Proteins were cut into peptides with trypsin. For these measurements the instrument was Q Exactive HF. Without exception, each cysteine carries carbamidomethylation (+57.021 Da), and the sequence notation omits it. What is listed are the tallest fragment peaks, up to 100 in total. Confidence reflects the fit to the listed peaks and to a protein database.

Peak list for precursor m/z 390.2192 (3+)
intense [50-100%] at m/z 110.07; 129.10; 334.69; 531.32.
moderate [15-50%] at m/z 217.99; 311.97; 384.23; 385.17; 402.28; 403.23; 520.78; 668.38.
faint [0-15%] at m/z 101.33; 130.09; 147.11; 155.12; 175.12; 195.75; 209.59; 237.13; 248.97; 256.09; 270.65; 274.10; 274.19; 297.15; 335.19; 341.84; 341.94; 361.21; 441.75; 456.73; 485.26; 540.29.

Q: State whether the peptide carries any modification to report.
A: No modifications to list.

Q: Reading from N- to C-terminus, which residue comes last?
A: That is lysine (K).

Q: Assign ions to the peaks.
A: H immonium (110.07), y1-18 (129.10), y4 (531.32), y5^2 (334.69), y9^2 (520.78), y5 (668.38), y6^2 (384.23), y3 (402.28), b4-17 (385.17), y8^2 (485.26), int(ASD) (274.10), int(VH) (237.13), y7^2 (441.75), int(ASD-18) (256.09), y1 (147.11), y1-17 (130.09)

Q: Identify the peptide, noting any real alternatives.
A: KASDVHEVRK
Posterior probability: 0.99

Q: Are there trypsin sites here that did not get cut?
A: missed=2; after K1 and R9.

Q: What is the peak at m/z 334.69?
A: m/z 334.69 is y5^2: the last 5 residues (HEVRK), charge 2+.

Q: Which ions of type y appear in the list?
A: y1, y3, y4, y5, y6, y7, y8 and y9.

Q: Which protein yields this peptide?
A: Pyruvate kinase PKM (PKM, P14618), residues 247 to 256.